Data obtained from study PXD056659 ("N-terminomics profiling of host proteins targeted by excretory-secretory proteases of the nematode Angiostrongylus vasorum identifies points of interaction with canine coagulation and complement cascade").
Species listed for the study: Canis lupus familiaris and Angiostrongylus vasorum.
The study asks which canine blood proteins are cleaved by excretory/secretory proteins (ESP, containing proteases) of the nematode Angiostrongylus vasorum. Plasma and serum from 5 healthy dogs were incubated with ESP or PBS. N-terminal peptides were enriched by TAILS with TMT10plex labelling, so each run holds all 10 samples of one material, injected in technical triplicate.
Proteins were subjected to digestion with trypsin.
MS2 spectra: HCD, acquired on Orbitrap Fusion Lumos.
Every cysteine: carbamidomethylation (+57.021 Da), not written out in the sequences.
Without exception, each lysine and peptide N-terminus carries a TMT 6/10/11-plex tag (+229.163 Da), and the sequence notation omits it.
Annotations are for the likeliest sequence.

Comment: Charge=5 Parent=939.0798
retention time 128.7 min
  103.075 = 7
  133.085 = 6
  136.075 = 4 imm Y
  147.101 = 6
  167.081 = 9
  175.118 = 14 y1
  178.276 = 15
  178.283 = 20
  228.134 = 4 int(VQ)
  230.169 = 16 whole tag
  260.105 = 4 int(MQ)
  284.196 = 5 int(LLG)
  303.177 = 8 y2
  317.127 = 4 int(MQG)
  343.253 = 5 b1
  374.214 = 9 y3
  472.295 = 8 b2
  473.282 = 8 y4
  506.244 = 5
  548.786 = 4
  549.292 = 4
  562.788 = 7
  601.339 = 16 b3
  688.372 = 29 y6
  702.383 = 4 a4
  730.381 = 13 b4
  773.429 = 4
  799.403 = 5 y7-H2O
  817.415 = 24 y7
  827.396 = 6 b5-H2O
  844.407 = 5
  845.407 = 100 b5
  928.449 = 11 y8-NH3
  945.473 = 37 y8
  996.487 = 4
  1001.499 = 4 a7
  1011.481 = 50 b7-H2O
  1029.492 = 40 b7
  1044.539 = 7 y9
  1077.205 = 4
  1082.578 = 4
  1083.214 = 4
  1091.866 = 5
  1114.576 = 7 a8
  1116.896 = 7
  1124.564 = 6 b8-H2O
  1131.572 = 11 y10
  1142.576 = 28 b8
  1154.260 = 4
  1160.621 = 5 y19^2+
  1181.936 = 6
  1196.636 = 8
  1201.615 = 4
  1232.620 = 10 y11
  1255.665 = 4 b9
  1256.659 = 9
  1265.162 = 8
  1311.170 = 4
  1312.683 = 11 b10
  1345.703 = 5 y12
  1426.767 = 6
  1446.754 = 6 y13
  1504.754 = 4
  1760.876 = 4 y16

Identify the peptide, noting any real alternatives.
LEEEDPSLLGLMQGYMQHATKTAQDTLTSVQESQVAQR
Confidence in the match: 99%

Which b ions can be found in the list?
b1, b2, b3, b4, b5, b7, b8, b9 and b10.